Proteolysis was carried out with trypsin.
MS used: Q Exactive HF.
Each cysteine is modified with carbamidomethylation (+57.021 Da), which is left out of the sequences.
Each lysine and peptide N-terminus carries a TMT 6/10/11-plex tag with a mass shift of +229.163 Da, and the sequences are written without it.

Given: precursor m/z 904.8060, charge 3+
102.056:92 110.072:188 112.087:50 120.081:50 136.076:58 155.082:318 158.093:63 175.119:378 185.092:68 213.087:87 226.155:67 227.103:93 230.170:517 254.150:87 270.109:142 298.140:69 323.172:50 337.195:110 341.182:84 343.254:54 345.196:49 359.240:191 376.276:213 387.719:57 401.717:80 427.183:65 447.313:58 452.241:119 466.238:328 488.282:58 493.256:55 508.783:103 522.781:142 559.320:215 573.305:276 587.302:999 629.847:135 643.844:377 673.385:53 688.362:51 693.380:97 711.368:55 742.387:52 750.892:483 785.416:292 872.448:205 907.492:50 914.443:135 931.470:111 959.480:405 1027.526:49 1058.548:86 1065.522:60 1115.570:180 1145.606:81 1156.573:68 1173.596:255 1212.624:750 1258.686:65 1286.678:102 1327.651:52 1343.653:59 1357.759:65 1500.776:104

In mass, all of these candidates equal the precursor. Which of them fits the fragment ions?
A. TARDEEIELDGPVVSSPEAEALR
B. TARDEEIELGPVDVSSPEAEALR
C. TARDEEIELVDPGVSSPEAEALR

Choose C, TARDEEIELVDPGVSSPEAEALR. The b and y ion matches total 19 for A, 19 for B and 25 for C.

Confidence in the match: 99%
Labelled peaks:
imm(E): 102.056
imm(R-NH3): 112.087
PG internal: 155.082
y1-NH3: 158.093
y1: 175.119
SP internal: 185.092
DP internal: 213.087
PE internal: 227.103
cleaved tag: 230.170
PGV internal: 254.150
DPG internal: 270.109
PEA internal: 298.140
b4++: 337.195
PGVS internal: 341.182
y3: 359.240
b5++: 401.717
PEAE internal: 427.183
b6++: 466.238
y4: 488.282
b7++: 522.781
y5: 559.320
b8++: 587.302
b9++: 643.844
b4: 673.385
y6: 688.362
b10++: 693.380
b11++: 750.892
y7: 785.416
y8: 872.448
b6-NH3: 914.443
b6: 931.470
y9: 959.480
b7-NH3: 1027.526
y10: 1058.548
y11: 1115.570
a8: 1145.606
b8-NH3: 1156.573
b8: 1173.596
y12: 1212.624
a9: 1258.686
b9: 1286.678
y13: 1327.651
b11: 1500.776